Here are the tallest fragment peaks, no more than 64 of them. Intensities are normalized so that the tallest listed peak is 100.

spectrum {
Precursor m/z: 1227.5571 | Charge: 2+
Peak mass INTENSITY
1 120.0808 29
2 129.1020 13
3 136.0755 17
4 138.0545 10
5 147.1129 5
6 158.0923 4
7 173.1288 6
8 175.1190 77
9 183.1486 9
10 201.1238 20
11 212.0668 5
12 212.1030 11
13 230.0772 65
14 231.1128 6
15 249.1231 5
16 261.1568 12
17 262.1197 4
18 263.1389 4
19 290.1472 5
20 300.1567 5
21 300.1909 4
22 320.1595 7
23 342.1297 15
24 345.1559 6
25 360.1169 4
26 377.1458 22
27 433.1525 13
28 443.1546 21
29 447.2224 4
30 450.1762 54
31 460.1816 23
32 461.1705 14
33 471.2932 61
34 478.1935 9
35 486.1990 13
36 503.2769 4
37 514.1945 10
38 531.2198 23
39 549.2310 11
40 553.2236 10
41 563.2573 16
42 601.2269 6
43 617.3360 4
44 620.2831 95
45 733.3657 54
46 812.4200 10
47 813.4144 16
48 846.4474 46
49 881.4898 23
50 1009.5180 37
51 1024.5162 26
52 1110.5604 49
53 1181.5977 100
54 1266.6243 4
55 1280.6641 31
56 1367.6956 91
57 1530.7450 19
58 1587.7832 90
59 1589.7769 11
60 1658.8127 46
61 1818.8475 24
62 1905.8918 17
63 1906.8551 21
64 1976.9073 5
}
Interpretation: DNFTASC(cam)AGYSVATYLLGIC(cam)DR
Assignment confidence: almost certain
Monoisotopic mass: 2453.0991 Da
Intensity explained: 75%
Measured neutral mass: 2453.100 Da
Ions assigned: [(120.0808, "imm. F"), (136.0755, "imm. Y"), (158.0923, "y(1)-NH3"), (175.1190, "y(1)"), (212.0668, "b(2)-H2O"), (230.0772, "b(2)"), (231.1128, "int FT-H2O"), (249.1231, "int FT"), (262.1197, "int NF"), (290.1472, "y(2)"), (320.1595, "int FTA"), (360.1169, "b(3)-NH3"), (377.1458, "b(3)"), (433.1525, "y(3)-NH3"), (450.1762, "y(3)"), (460.1816, "b(4)-H2O"), (461.1705, "b(4)-NH3"), (478.1935, "b(4)"), (531.2198, "b(5)-H2O"), (549.2310, "b(5)"), (563.2573, "y(4)"), (620.2831, "y(5)"), (733.3657, "y(6)"), (846.4474, "y(7)"), (1009.5180, "y(8)"), (1110.5604, "y(9)"), (1181.5977, "y(10)"), (1280.6641, "y(11)"), (1367.6956, "y(12)"), (1530.7450, "y(13)"), (1587.7832, "y(14)"), (1658.8127, "y(15)"), (1818.8475, "y(16)"), (1905.8918, "y(17)"), (1976.9073, "y(18)")]

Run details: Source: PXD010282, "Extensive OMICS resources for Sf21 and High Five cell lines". Species in the dataset: Spodoptera frugiperda and Trichoplusia ni. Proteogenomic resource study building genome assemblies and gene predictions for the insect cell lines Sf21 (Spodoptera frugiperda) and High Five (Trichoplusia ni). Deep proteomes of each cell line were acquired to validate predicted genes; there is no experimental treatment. Sample details: strain: Sf21; material: cells; extract: tryptic peptides, high pH reversed-phase prefractionated; method: MaxQuant Andromeda peak list, HCD FTMS. Cleavage enzyme: trypsin. Processing: isotope clusters collapsed and converted to charge 1; other peaks left as measured.